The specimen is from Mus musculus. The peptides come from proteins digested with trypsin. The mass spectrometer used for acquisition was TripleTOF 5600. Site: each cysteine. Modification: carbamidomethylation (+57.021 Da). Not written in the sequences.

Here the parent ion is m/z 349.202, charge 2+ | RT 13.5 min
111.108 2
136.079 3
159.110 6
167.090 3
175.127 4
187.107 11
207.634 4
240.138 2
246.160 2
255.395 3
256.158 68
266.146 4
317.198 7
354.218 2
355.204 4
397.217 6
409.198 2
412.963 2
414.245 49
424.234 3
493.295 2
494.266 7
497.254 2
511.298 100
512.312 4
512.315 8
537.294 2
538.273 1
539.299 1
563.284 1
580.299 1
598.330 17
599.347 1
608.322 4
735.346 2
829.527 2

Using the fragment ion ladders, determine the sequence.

The precursor ion at m/z 349.202 carries charge 2+, so its neutral mass is 696.389 Da.

The y ladder begins at 19.018 (water plus a proton) and is read from the C-terminus:
y2 246.160: +227.142 = maybe A + R, or L/I + N, or Q + V; order not shown
y3 317.198: +71.038 = A
y4 414.245: +97.047 = P
y5 511.298: +97.053 = P
y6 598.330: +87.032 = S
MH+ exceeds the last y ion by 99.07, corresponding to V

These steps get as far as VSPPA[227.142 Da], leaving the gaps open.

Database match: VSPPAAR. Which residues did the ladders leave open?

227.142 Da is AR, whose residues add up to 227.138.
Total: 696.392 Da calculated, 696.389 Da from the precursor.

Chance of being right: 0.99
Annotation: 159.110 a2, 187.107 b2, 246.160 y2, 256.158 y5 2+, 266.146 b3-H2O, 317.198 y3, 397.217 y4-NH3, 414.245 y4, 494.266 y5-NH3, 511.298 y5, 598.330 y6